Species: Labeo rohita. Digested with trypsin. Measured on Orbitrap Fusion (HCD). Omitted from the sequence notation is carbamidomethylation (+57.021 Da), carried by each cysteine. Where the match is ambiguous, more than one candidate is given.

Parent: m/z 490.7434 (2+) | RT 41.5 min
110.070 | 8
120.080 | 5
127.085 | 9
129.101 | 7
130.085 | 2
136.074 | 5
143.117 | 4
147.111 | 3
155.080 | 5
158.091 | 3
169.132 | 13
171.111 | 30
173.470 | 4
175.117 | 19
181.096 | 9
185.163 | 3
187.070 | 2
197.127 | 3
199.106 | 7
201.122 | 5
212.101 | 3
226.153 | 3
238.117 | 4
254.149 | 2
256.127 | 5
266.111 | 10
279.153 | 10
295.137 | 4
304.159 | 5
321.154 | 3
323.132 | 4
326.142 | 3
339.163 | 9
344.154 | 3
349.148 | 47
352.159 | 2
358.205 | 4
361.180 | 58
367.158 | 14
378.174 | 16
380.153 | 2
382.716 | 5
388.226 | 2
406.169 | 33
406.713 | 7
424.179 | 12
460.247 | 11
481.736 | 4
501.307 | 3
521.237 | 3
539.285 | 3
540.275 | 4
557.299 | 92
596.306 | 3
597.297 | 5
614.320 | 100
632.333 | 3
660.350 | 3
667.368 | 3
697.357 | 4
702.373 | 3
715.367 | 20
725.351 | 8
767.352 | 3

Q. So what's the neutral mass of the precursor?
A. First m/z − 1.00728, then × 2: 979.472 Da.

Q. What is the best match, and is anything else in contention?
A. (-17.03)-QGPTGPVGER
P(correct): 99%

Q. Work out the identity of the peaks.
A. 127.085 int GP-CO, 155.080 int GP, 158.091 y1-NH3, 169.132 int PV-CO, 171.111 int PT-CO, 175.117 y1, 181.096 int PT-H2O, 187.070 int GE, 197.127 int PV, 199.106 int PT, 238.117 a3, 254.149 int GPV, 256.127 int GPT, 266.111 b3, 279.153 y5(2+), 304.159 y2, 339.163 a4, 344.154 y3-NH3, 349.148 b4-H2O, 361.180 y3, 367.158 b4, 406.169 b5-H2O, 406.713 y8(2+), 424.179 b5, 460.247 y4, 481.736 precursor-H2O(2+), 539.285 y5-H2O, 540.275 y5-NH3, 557.299 y5, 596.306 y6-H2O, 597.297 y6-NH3, 614.320 y6, 697.357 y7-H2O, 715.367 y7

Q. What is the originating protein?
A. Collagen alpha-1(I) chain (H4Q32_017025, A0ABQ8M7K3), residues 966 to 975 (not unique: other genes encoding it, 1).

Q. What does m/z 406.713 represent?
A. The signal at m/z 406.713 is annotated y8(2+): the last 8 residues (PTGPVGER), charge 2+.